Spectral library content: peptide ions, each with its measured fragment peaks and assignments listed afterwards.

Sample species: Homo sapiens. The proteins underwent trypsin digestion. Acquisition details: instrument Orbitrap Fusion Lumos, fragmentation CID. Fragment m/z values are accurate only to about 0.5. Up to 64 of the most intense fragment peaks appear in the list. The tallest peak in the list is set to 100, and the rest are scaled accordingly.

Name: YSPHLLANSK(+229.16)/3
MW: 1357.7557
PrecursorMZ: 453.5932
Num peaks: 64
136.1 5
178.2 6
223.1 15 a(2)
232.2 6 y(2)(2+)
251.1 23 b(2)
280.4 21
289.2 14 y(3)(2+)
294.7 40
307.2 4
315.9 21
324.8 5 y(4)(2+)
330.3 7
342.3 10
347.3 4 b(6)-18(2+)
350.7 11
356.4 7 b(6)(2+)
364.3 11
376.4 44 y(1)
377.7 17
386.3 39
391.8 12 b(7)(2+)
401.4 7
415.6 5
421.8 9
426.4 10
429.4 6
432.4 26
433.1 7
434.8 13
435.8 12
436.7 9
437.7 11 y(6)(2+)
440.1 12
441.9 71
442.9 7
444.8 13
447.7 100 p-18(3+)
463.4 37 y(2)
469.8 6
478.3 8
483.5 10 b(9)-18(2+)
485.3 5 b(4)
491.3 6
492.3 12 b(9)(2+)
506.4 4 y(7)(2+)
529.3 5
538.7 6
546.2 53
554.9 76 y(8)(2+)
560.4 4 y(3)-17
577.5 15 y(3)
588.4 30
589.3 4
589.9 7
598.5 11 y(9)(2+) or b(5)
602.2 6
619.4 4
631.5 5 y(4)-17
648.4 5 y(4)
700.5 9
711.4 17 b(6)
733.2 4
771.5 16
782.5 20 b(7)
ID confidence: high